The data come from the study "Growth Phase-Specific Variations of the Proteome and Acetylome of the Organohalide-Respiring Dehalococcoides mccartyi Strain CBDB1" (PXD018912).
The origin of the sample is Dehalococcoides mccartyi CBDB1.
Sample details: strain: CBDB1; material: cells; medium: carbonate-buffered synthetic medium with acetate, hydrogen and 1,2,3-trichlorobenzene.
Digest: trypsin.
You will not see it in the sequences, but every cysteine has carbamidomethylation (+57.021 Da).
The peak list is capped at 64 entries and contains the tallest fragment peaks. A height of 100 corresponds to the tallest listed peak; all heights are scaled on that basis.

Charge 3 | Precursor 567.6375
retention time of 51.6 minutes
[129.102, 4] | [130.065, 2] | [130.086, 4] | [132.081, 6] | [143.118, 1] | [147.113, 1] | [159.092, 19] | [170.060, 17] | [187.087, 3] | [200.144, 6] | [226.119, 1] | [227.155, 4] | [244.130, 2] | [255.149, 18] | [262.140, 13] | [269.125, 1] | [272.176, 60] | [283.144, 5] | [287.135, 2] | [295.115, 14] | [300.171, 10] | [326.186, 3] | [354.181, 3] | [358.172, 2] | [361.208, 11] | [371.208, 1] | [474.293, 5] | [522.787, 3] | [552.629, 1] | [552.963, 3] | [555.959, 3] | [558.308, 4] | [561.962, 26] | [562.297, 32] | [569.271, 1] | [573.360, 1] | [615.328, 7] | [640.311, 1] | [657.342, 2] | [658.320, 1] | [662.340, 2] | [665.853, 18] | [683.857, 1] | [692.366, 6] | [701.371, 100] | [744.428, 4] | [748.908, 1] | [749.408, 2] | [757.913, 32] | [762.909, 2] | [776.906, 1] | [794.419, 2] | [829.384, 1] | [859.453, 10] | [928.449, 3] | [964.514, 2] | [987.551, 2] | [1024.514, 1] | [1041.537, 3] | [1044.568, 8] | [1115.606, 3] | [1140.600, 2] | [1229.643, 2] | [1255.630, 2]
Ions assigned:
147.113: y1
262.140: y2
361.208: y3
474.293: y4
573.360: y5
744.428: y7
859.453: y8
987.551: y9
1044.568: y10
522.787: y10++
1115.606: y11
558.308: y11++
1229.643: y12
615.328: y12++
665.853: y13++
701.371: y14++
757.913: y15++
300.171: b2
371.208: b3
657.342: b6
129.102: y1-H2O
130.086: y1-NH3
244.130: y2-H2O
692.366: y14-H2O++
748.908: y15-H2O++
569.271: b5-NH3
640.311: b6-NH3
662.340: b13-NH3++
272.176: a2
561.962: precursor-NH3+++
269.125: int(ATN-H2O)
287.135: int(ATN)
358.172: int(ATNA)
159.092: immonium W
562.297: precursor-NH3+++ isotope
749.408: y15-H2O++ isotope
Assignment: WIATNAGKDGNVIVDK - very strong, 99%
PTMs: none; Source protein: Chaperonin GroEL (groEL, Q3ZYW8); Protein positions: 450-465; Observed mass: 1699.891 Da